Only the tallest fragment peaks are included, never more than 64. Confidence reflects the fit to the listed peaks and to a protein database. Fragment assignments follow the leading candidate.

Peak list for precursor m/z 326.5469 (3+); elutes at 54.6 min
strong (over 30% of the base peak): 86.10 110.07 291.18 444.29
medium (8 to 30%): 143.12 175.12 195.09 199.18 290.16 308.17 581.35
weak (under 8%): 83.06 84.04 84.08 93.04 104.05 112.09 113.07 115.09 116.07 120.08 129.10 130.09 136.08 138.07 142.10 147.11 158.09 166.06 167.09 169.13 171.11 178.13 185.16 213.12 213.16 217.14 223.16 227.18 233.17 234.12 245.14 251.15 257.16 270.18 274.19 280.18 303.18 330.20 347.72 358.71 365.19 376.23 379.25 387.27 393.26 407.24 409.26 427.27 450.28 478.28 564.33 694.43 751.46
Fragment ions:
- 175.12: y(1) +R
- 274.19: y(2) +V
- 387.27: y(3) +L
- 444.29: y(4) +G
- 581.35: y(5) +H
- 291.18: y(5)^2+
- 694.43: y(6) +L
- 347.72: y(6)^2+
- 751.46: y(7) +G
- 376.23: y(7)^2+
- 227.18: b(2) +LL
- 158.09: y(1)-NH3
- 257.16: y(2)-NH3
- 427.27: y(4)-NH3
- 564.33: y(5)-NH3
- 199.18: a(2)
- 143.12: LG-CO internal
- 167.09: HG-CO internal
- 171.11: LG internal
- 185.16: LV-CO internal
- 195.09: HG internal
- 213.16: LV internal
- 223.16: LH-CO internal
- 251.15: LH internal
- 270.18: GLV internal
- 308.17: GLH internal
- 365.19: GLHG internal
- 407.24: HGLV internal
- 86.10: immonium L/I
- 110.07: immonium H
- 112.09: immonium R-NH3
ID: LLGLHGLVR
Certainty: almost certain, 99%
PTMs: none | Molecular formula: C45H80N14O10 | Share of listed intensity explained: 86% | Cleavages seen: 7 of 8 | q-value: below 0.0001 | Protein: Uncharacterized protein (TGME49_226660, S8F0Z2) | Position in protein: 819-827 | Observed mass: 976.619 Da

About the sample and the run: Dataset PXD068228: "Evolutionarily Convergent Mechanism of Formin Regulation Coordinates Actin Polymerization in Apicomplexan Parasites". Organism of origin: Toxoplasma gondii ME49. The sample: strain: ME49; extract: in-gel tryptic digest. Proteins were digested with trypsin. The mass spectrometer used for acquisition was Orbitrap Eclipse.